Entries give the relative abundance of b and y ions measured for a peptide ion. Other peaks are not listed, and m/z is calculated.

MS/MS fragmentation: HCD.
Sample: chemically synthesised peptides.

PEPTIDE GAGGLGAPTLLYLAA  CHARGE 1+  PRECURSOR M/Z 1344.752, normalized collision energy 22
(484.251, 7) <b_7>
(581.304, 2) <b_8>
(682.352, 8) <b_9>
(795.436, 33) <b_10>
(861.508, 75) <y_8>
(908.520, 63) <b_11>
(932.545, 7) <y_9>
(989.567, 10) <y_10>
(1071.583, 67) <b_12>
(1102.651, 2) <y_11>
(1159.672, 3) <y_12>
(1184.667, 100) <b_13>
(1216.694, 11) <y_13>
(1255.704, 86) <b_14>

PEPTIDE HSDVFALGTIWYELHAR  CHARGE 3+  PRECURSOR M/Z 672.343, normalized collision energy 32
(175.119, 17) <y_1>
(192.111, 2) <y_3^2>
(225.098, 10) <b_2>
(246.156, 12) <y_2>
(329.153, 6) <b_6^2>
(340.125, 6) <b_3>
(383.215, 20) <y_3>
(385.695, 13) <b_7^2>
(394.706, 8) <y_6^2>
(414.206, 12) <b_8^2>
(439.194, 12) <b_4>
(464.730, 5) <b_9^2>
(487.746, 17) <y_7^2>
(496.299, 24) <y_4>
(521.272, 2) <b_10^2>
(544.288, 7) <y_8^2>
(586.262, 18) <b_5>
(614.311, 6) <b_11^2>
(623.322, 2) <y_10^2>
(625.342, 39) <y_5>
(657.299, 51) <b_6>
(679.864, 2) <y_11^2>
(770.383, 23) <b_7>
(788.405, 83) <y_6>
(827.405, 23) <b_8>
(928.452, 23) <b_9>
(974.484, 100) <y_7>
(1041.536, 14) <b_10>
(1087.568, 17) <y_8>
(1227.616, 5) <b_11>
(1245.637, 12) <y_10>

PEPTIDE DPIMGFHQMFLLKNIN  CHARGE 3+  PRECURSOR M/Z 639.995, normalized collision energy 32
(133.061, 37) <y_1>
(213.087, 100) <b_2>
(246.145, 18) <y_2>
(326.171, 92) <b_3>
(360.188, 10) <y_3>
(457.212, 11) <b_4>
(463.713, 22) <b_8^2>
(488.283, 48) <y_4>
(514.233, 3) <b_5>
(529.233, 2) <b_9^2>
(601.367, 38) <y_5>
(629.342, 21) <y_10^2>
(659.310, 4) <b_11^2>
(661.301, 4) <b_6>
(702.876, 6) <y_11^2>
(714.451, 24) <y_6>
(731.387, 53) <y_12^2>
(779.899, 12) <b_13^2>
(796.907, 58) <y_13^2>
(798.360, 9) <b_7>
(836.921, 8) <b_14^2>
(853.449, 24) <y_14^2>
(926.419, 6) <b_8>
(1057.459, 7) <b_9>
(1120.618, 6) <y_9>
(1204.528, 6) <b_10>
(1317.612, 3) <b_11>

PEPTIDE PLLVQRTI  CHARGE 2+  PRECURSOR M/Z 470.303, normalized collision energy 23
(211.144, 49) <b_2>
(324.228, 22) <b_3>
(354.232, 2) <b_6^2>
(365.235, 2) <y_6^2>
(389.251, 4) <y_3>
(404.756, 6) <b_7^2>
(421.777, 3) <y_7^2>
(423.297, 7) <b_4>
(517.309, 23) <y_4>
(551.355, 2) <b_5>
(616.378, 45) <y_5>
(729.462, 100) <y_6>
(842.546, 23) <y_7>

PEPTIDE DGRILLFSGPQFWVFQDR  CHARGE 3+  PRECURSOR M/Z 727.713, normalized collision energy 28
(175.119, 12) <y_1>
(283.140, 9) <y_4^2>
(290.146, 9) <y_2>
(329.157, 4) <b_3>
(408.242, 2) <b_7^2>
(418.204, 18) <y_3>
(425.714, 4) <y_6^2>
(442.241, 5) <b_4>
(480.269, 2) <b_9^2>
(528.795, 4) <b_10^2>
(555.325, 20) <b_5>
(565.273, 88) <y_4>
(592.825, 15) <b_11^2>
(611.804, 36) <y_9^2>
(640.315, 6) <y_10^2>
(664.341, 91) <y_5>
(666.359, 31) <b_12^2>
(668.409, 44) <b_6>
(683.831, 3) <y_11^2>
(757.365, 3) <y_12^2>
(759.399, 12) <b_13^2>
(808.933, 5) <b_14^2>
(815.477, 47) <b_7>
(850.421, 100) <y_6>
(902.509, 38) <b_8>
(959.531, 67) <b_9>
(997.489, 66) <y_7>
(1125.548, 10) <y_8>
(1184.642, 27) <b_11>
(1222.600, 9) <y_9>
(1279.622, 4) <y_10>
(1331.711, 22) <b_12>
(1366.654, 6) <y_11>
(1517.790, 2) <b_13>

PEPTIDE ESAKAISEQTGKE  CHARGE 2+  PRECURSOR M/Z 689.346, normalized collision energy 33
(148.060, 7) <y_1>
(217.082, 16) <b_2>
(276.155, 43) <y_2>
(288.119, 29) <b_3>
(333.177, 49) <y_3>
(416.214, 20) <b_4>
(434.225, 47) <y_4>
(487.251, 87) <b_5>
(545.791, 24) <y_10^2>
(562.283, 16) <y_5>
(581.309, 10) <y_11^2>
(600.335, 47) <b_6>
(615.820, 4) <b_12^2>
(624.825, 23) <y_12^2>
(687.367, 11) <b_7>
(691.326, 13) <y_6>
(778.358, 75) <y_7>
(816.410, 8) <b_8>
(891.442, 59) <y_8>
(944.468, 20) <b_9>
(962.479, 100) <y_9>
(1045.516, 6) <b_10>
(1090.574, 25) <y_10>
(1102.537, 7) <b_11>
(1161.611, 4) <y_11>

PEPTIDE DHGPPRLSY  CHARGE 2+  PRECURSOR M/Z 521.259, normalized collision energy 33
(182.081, 3) <y_1>
(253.093, 70) <b_2>
(269.113, 3) <y_2>
(310.115, 15) <b_3>
(330.664, 2) <b_6^2>
(430.722, 4) <b_8^2>
(463.746, 15) <y_8^2>
(538.298, 2) <y_4>
(635.351, 7) <y_5>
(732.404, 41) <y_6>
(789.425, 100) <y_7>